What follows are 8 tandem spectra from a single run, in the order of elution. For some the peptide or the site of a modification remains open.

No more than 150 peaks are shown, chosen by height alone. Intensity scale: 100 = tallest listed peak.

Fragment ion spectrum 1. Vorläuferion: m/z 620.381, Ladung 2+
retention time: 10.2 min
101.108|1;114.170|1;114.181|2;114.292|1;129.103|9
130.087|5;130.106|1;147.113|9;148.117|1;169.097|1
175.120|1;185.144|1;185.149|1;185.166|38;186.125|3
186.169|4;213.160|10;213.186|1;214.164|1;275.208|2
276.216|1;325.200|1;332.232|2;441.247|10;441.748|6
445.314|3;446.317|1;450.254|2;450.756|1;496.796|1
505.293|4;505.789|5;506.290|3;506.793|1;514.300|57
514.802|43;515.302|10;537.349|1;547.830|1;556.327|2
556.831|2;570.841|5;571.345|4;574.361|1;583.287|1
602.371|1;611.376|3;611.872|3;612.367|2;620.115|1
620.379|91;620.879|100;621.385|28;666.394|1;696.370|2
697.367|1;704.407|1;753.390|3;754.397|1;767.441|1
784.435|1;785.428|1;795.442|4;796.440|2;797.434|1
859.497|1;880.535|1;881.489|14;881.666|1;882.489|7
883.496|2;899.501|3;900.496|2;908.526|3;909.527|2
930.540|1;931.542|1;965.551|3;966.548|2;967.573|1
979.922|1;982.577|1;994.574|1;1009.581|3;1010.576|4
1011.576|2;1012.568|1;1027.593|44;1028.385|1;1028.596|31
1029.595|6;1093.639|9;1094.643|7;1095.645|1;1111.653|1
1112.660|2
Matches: {"VIPAREELGKK": "confident, 99%"}
Modifications: none
Identified fragments: 101.108: imm(K), 129.103: y1-18, 130.087: y1-17, 130.106: y1-18 M+1, 147.113: y1, 148.117: y1 M+1, 169.097: internal-PA, 185.166: a2, 186.125: internal-GK, 186.169: a2 M+1, 213.160: b2, 214.164: b2 M+1, 275.208: y2, 325.200: internal-PAR, 332.232: y3, 445.314: y4, 446.317: y4 M+1, 505.293: y9-18^2, 505.789: y9-17^2, 506.290: y9-17^2 M+1, 506.793: y9-17^2 M+2, 514.300: y9^2, 514.802: y9^2 M+1, 515.302: y9^2 M+2, 537.349: b5, 570.841: y10^2, 571.345: y10^2 M+1, 574.361: y5, 583.287: internal-PAREE, 611.376: parent-18^2, 620.379: parent^2, 620.879: parent^2 M+1, 621.385: parent^2 M+2, 666.394: b6, 696.370: internal-PAREEL, 697.367: internal-PAREEL M+1, 767.441: a7, 795.442: b7, 796.440: b7 M+1, 859.497: y7, 908.526: b8, 909.527: b8 M+1, 930.540: y8, 931.542: y8 M+1, 965.551: b9, 966.548: b9 M+1, 1009.581: y9-18, 1010.576: y9-17, 1011.576: y9-17 M+1, 1027.593: y9, 1028.596: y9 M+1, 1029.595: y9 M+2, 1093.639: b10, 1094.643: b10 M+1, 1095.645: b10 M+2

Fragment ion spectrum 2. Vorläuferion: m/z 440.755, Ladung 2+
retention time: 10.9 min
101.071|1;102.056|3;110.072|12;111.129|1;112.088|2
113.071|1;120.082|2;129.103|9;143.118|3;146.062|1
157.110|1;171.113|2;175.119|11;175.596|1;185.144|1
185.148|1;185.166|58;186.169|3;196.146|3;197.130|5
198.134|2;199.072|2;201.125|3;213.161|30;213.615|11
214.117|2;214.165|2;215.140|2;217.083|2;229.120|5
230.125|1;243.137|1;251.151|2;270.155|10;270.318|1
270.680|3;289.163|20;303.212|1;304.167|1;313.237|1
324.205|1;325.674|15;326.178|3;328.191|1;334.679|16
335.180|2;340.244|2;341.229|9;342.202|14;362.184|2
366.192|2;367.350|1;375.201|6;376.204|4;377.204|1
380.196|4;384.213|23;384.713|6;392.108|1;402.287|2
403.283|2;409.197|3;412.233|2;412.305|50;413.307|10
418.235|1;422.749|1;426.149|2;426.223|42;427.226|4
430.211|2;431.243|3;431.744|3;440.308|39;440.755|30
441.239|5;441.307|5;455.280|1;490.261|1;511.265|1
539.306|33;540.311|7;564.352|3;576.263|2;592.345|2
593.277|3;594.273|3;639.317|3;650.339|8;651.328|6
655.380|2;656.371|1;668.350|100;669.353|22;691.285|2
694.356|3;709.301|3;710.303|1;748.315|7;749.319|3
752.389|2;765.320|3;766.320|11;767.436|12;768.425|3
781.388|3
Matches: {"LVELHGGR": "tentative, 50%", "IVELHGGR": "tentative, 50%"}
Identified fragments (best match): 102.056: imm(E), 110.072: imm(H), 112.088: imm(R-17), 157.110: y1-18, 175.119: y1, 185.166: a2, 186.169: a2 M+1, 201.125: internal-VE-28, 213.161: b2, 213.615: y4^2, 214.117: y4^2 M+1, 214.165: b2 M+1, 229.120: internal-VE, 230.125: internal-VE M+1, 251.151: internal-LH, 270.155: y5^2, 289.163: y3, 325.674: y6-18^2, 326.178: y6-18^2 M+1, 334.679: y6^2, 335.180: y6^2 M+1, 342.202: b3, 362.184: internal-ELH-18, 380.196: internal-ELH, 384.213: y7^2, 384.713: y7^2 M+1, 409.197: y4-17, 426.223: y4, 427.226: y4 M+1, 440.755: parent^2, 539.306: y5, 540.311: y5 M+1, 564.352: a5, 592.345: b5, 650.339: y6-18, 651.328: y6-17, 668.350: y6, 669.353: y6 M+1

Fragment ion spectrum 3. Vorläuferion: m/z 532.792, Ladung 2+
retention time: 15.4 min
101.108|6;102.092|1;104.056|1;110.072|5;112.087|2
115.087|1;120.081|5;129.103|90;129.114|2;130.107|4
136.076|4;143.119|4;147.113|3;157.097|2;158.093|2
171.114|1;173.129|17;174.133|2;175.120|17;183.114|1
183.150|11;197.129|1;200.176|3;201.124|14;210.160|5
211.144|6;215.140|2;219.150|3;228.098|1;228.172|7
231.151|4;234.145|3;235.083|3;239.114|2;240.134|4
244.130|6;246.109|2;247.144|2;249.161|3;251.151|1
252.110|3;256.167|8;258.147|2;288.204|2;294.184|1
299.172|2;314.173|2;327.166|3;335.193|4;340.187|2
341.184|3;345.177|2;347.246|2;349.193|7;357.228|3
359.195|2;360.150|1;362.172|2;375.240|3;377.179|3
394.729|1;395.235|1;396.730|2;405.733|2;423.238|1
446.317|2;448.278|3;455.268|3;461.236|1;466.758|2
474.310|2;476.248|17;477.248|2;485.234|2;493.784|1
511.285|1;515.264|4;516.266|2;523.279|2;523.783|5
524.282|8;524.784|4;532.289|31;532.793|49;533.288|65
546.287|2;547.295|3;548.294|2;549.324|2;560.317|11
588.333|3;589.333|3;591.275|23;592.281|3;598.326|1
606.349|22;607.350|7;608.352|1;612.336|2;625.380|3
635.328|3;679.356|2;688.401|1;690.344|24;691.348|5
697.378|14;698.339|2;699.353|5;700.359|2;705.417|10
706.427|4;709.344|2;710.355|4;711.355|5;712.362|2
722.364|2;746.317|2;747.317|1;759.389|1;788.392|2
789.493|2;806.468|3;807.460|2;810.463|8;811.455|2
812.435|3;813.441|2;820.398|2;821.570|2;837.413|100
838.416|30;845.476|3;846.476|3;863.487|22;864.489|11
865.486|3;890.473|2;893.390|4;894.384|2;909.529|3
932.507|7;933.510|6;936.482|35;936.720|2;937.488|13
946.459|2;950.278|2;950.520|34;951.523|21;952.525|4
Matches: {"KVFVDVSDR": "confident, 99%"}
Modifications: none
Identified fragments: 101.108: a1, 112.087: imm(R-17), 120.081: imm(F), 129.114: imm(R), 158.093: y1-17, 175.120: y1, 200.176: a2, 210.160: b2-18, 211.144: b2-17, 228.172: b2, 314.173: internal-VDV, 347.246: a3, 357.228: b3-18, 360.150: y3-17, 362.172: internal-FVD, 375.240: b3, 377.179: y3, 446.317: a4, 474.310: b4, 476.248: y4, 477.248: y4 M+1, 523.783: parent-18^2, 524.282: parent-17^2, 524.784: parent-17^2 M+1, 532.793: parent^2, 589.333: b5, 591.275: y5, 592.281: y5 M+1, 688.401: b6, 690.344: y6, 691.348: y6 M+1, 837.413: y7, 838.416: y7 M+1, 890.473: b8, 936.482: y8, 937.488: y8 M+1
Likely also present: ISGTVGTLTSK, 2+, precursor 532.31. Ions: 147.113: y1, 201.124: b2, 234.145: y2, 258.147: b3, 335.193: y3, 359.195: b4, 448.278: y4, 549.324: y5, 606.349: y6, 705.417: y7, 806.468: y8, 863.487: y9, 950.520: y10

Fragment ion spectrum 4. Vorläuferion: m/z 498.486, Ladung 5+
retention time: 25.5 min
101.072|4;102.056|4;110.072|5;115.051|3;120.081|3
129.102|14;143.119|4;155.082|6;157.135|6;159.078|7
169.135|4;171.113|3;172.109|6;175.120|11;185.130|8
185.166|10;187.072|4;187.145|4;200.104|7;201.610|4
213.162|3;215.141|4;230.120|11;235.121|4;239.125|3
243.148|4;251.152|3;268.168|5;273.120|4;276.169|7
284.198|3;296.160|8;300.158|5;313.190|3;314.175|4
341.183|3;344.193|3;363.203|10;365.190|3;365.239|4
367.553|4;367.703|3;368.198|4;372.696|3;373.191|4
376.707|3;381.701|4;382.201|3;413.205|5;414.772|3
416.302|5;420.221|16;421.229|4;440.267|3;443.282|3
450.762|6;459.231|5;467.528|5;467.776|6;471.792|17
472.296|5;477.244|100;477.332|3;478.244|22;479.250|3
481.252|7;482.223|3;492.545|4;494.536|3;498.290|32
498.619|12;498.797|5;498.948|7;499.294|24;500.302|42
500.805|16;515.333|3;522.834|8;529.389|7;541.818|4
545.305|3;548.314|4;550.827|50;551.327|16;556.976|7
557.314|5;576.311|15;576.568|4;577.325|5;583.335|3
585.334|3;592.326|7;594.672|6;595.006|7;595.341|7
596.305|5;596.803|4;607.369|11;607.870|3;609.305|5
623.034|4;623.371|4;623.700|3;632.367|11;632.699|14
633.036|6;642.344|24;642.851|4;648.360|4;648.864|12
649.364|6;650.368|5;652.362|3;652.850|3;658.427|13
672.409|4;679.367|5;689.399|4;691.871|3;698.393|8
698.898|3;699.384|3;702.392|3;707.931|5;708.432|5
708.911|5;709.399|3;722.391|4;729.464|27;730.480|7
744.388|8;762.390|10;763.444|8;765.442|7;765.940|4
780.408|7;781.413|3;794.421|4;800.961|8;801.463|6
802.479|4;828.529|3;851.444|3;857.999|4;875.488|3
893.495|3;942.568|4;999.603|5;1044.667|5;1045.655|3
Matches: {"QALADAGLEPKDIHKVILVGGSTR": "tentative, 45%", "QALADAGLEPKDIHKVLLVGGSTR": "tentative, 45%"}
Identified fragments (best match): 101.072: a1, 102.056: imm(E), 110.072: imm(H), 172.109: a2, 175.120: y1, 200.104: b2, 201.610: y4-18^2, 230.120: y5-18^2, 239.125: y5^2, 276.169: y2, 296.160: b3-17, 300.158: internal-LAD, 313.190: b3, 341.183: internal-PKD, 363.203: y3, 420.221: y4, 459.231: y5-18, 477.244: y5, 478.244: y5 M+1, 479.250: y5 M+2, 481.252: b5-18, 482.223: b5-17, 515.333: y10^2, 576.311: y6, 596.305: b12-18^2, 596.803: b12-18^2 M+1, 609.305: b7-18, 652.850: b13-18^2, 689.399: y7, 702.392: y20^3, 709.399: b21^3, 722.391: b8-18, 794.421: b15^2, 802.479: y8, 851.444: b9-18

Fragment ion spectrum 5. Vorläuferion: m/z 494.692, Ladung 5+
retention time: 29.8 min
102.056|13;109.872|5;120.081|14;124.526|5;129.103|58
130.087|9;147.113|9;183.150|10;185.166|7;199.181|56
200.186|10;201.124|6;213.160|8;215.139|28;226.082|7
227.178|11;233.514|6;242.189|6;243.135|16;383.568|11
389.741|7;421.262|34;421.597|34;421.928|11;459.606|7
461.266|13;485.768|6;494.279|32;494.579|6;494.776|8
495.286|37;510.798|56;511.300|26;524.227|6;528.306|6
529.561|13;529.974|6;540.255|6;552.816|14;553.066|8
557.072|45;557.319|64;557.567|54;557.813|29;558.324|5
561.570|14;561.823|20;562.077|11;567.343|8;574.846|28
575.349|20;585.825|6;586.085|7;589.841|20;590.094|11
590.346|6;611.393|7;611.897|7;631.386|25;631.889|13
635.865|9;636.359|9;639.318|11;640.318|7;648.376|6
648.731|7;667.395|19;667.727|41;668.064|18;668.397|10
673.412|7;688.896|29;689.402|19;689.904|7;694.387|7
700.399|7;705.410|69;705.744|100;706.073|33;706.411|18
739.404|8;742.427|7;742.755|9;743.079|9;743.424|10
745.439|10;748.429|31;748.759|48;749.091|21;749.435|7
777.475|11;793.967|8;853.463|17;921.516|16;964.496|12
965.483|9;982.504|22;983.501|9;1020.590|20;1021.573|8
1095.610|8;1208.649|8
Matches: {"LLENGTRVPIDLKVGDRVLFSK": "confident, 99%"}
Modifications: none
Identified fragments: 102.056: imm(E), 120.081: imm(F), 129.103: y1-18, 130.087: y1-17, 147.113: y1, 199.181: a2, 200.186: a2 M+1, 227.178: b2, 383.568: y10^3, 421.262: y11^3, 421.597: y11^3 M+1, 421.928: y11^3 M+2, 459.606: y12^3, 461.266: y8^2, 510.798: y9^2, 511.300: y9^2 M+1, 574.846: y10^2, 575.349: y10^2 M+1, 631.386: y11^2, 631.889: y11^2 M+1, 648.376: y17^3, 667.395: y18^3, 667.727: y18^3 M+1, 668.064: y18^3 M+2, 668.397: y18^3 M+3, 688.896: y12^2, 689.402: y12^2 M+1, 689.904: y12^2 M+2, 705.410: y19^3, 705.744: y19^3 M+1, 706.073: y19^3 M+2, 706.411: y19^3 M+3, 745.439: y13^2, 748.429: y20^3, 748.759: y20^3 M+1, 749.091: y20^3 M+2, 793.967: y14^2, 921.516: y8, 1020.590: y9, 1208.649: b11

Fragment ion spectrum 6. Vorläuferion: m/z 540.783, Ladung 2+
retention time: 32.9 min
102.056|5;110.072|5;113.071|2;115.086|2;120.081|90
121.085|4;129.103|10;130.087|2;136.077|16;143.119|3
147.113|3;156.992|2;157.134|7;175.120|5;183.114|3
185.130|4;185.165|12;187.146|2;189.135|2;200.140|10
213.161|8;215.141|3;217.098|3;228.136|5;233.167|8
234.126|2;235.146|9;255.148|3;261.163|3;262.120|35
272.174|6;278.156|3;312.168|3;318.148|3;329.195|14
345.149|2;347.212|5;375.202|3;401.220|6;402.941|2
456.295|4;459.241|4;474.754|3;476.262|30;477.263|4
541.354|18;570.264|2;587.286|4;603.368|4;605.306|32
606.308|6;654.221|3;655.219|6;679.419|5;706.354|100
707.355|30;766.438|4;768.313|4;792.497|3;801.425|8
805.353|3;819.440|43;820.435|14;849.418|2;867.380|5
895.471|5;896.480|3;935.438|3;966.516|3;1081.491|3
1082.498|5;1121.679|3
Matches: {"GGFLTEFGPR": "fairly confident, 90%"}
Modifications: none
Identified fragments: 102.056: imm(E), 120.081: imm(F), 121.085: imm(F) M+1, 175.120: y1, 187.146: internal-LT-28, 215.141: internal-LT, 233.167: internal-FL-28, 234.126: a3, 255.148: y2-17, 261.163: internal-FL, 262.120: b3, 272.174: y2, 312.168: y3-17, 329.195: y3, 347.212: a4, 375.202: b4, 401.220: y7-18^2, 459.241: y4-17, 474.754: y8-18^2, 476.262: y4, 477.263: y4 M+1, 587.286: b6-18, 605.306: y5, 606.308: y5 M+1, 706.354: y6, 707.355: y6 M+1, 801.425: y7-18, 819.440: y7, 966.516: y8

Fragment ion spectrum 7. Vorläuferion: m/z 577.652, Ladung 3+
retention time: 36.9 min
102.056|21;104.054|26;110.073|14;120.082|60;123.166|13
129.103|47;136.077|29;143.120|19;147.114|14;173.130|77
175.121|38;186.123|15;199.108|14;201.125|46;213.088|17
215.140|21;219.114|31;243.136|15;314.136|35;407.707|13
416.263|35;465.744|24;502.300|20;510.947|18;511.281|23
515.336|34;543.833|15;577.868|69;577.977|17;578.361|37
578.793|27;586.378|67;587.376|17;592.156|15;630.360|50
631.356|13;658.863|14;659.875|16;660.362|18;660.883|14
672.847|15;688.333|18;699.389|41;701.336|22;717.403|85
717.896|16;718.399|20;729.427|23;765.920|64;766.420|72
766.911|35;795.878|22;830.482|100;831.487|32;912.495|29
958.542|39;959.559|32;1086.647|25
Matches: {"VTPDTMKQLMAVIQR": "confident, 99%"}
Modifications: none
Identified fragments: 104.054: imm(M), 173.130: a2, 175.121: y1, 199.108: internal-TP, 201.125: b2, 213.088: internal-PD, 314.136: internal-TPD, 416.263: y3, 510.947: y13^3, 511.281: y13^3 M+1, 515.336: y4, 543.833: y9^2, 586.378: y5, 587.376: y5 M+1, 659.875: y11^2, 701.336: internal-PDTMKQ, 717.403: y6, 765.920: y13^2, 766.420: y13^2 M+1, 830.482: y7, 831.487: y7 M+1, 958.542: y8, 1086.647: y9

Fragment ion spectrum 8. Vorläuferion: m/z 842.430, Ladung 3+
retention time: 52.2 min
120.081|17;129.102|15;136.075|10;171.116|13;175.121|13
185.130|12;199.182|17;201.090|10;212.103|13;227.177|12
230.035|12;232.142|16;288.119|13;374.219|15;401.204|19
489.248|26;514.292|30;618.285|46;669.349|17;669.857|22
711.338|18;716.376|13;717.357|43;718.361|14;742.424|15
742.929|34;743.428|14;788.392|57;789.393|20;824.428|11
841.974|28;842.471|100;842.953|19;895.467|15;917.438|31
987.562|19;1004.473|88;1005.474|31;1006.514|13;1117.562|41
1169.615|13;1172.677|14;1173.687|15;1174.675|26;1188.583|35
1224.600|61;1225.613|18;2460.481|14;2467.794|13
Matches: {"ILSAEPDSPGSLGIAISEAVEDAAGR": "confident, 99%"}
Modifications: none
Identified fragments: 175.121: y1, 185.130: internal-IA, 199.182: a2, 201.090: internal-AE, 227.177: b2, 232.142: y2, 288.119: internal-SAE, 374.219: y4, 401.204: internal-LSAE, 489.248: y5, 514.292: b5, 618.285: y6, 717.357: y7, 718.361: y7 M+1, 788.392: y8, 789.393: y8 M+1, 917.438: y9, 1004.473: y10, 1005.474: y10 M+1, 1006.514: y21^2, 1117.562: y11, 1188.583: y12, 1224.600: b13, 1225.613: b13 M+1

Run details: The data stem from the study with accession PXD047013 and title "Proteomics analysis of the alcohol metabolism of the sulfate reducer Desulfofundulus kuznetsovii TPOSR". Sample origin: Desulfofundulus sp. TPOSR. The sample: strain: TPOSR (DSM 110707); genome: GCF_011393055.1; material: cells; treatment: lactate (20 mM) as electron donor; time: mid-exponential phase. enzyme=trypsin. Tandem mass spectra were obtained on Orbitrap Exploris 480 by means of HCD fragmentation.